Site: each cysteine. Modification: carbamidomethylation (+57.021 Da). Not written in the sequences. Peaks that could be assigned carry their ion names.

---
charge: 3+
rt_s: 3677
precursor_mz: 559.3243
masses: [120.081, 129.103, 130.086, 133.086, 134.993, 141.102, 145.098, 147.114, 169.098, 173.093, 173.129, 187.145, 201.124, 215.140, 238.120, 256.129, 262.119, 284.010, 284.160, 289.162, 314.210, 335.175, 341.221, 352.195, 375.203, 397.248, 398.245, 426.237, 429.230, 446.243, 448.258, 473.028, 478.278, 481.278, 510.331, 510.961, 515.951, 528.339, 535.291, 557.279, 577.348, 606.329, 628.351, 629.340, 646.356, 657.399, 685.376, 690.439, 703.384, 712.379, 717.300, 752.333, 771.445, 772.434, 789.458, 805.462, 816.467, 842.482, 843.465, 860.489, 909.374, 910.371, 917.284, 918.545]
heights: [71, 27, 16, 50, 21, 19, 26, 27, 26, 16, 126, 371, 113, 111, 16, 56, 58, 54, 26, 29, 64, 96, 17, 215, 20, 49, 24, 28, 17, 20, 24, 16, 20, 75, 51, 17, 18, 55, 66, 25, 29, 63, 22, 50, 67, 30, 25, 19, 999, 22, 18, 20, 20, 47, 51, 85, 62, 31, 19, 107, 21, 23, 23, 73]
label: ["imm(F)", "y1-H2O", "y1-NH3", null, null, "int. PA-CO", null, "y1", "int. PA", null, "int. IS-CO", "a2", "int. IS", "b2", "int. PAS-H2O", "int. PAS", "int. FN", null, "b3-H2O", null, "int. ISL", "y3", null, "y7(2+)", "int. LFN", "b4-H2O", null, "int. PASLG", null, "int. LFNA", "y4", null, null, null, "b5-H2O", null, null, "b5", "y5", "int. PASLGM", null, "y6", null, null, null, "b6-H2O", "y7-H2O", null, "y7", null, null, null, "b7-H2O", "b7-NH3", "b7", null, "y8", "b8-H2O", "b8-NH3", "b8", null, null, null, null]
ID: TISLLFNAIPASLGMK (confident)
Molecular formula: C77H130N18O21S
Calculated monoisotopic mass: 1674.9379 Da
Precursor mass error: +7.9 ppm
Explained intensity: 79%
Backbone bonds with an ion: 10 of 15
Organism: Homo sapiens
Neutral mass: 1674.951 Da
Residues the ladder does not order: T1-I2, S3-L5, F6-N7, G14-M15

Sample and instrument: This sample is of Homo sapiens origin. The peptides result from digestion with trypsin. Frag. method: HCD.